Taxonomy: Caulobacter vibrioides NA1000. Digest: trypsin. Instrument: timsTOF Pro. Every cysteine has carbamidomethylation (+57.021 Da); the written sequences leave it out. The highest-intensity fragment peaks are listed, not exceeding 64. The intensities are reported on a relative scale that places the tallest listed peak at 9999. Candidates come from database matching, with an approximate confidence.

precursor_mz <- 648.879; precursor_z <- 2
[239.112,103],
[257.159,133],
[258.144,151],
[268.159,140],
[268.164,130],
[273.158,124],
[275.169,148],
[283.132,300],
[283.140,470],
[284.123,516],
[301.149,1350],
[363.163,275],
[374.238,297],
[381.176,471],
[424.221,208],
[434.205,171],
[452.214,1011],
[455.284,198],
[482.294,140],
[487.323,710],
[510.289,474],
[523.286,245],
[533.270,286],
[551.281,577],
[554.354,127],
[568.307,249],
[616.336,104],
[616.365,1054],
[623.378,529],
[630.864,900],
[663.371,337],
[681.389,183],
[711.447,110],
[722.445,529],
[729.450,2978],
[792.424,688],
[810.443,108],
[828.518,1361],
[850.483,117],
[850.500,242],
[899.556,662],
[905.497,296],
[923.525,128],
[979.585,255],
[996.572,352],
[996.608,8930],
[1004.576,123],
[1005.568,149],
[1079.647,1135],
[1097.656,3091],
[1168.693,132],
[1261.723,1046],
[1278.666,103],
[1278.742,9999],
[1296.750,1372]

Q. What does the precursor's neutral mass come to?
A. M = (m/z − 1.00728) × 2 = 1295.743 Da.

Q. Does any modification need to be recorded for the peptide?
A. No modification to report.

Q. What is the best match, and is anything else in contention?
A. QATPAVLELVQK
Est. probability: 0.99

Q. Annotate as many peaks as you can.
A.
mz,ion
996.608,y9
1097.656,y10
729.450,y6
1296.750,prec
828.518,y7
301.149,b3
1079.647,y10-H2O
616.365,y5
452.214,b5-NH3
487.323,y4
792.424,b8-H2O
899.556,y8
551.281,b6-NH3
623.378,internal-PAVLEL
284.123,b3-NH3
510.289,internal-PAVLE
381.176,b4-NH3
283.140,b3-H2O
374.238,y3
979.585,y9-NH3
568.307,b6
455.284,internal-VLEL
681.389,b7
258.144,y2-NH3
1005.568,b10-NH3
275.169,y2
257.159,y2-H2O
1168.693,y11
268.164,internal-PAV
923.525,b9
273.158,a3
1004.576,b10-H2O
711.447,y6-H2O
810.443,b8

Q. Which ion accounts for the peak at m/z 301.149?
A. The ion b3 accounts for m/z 301.149: the first 3 residues (QAT), charge 1+.

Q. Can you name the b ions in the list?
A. b3, b6, b7, b8 and b9.

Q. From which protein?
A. Outer membrane protein (CCNA_01956, A0A0H3C8M2), residues 108 to 119.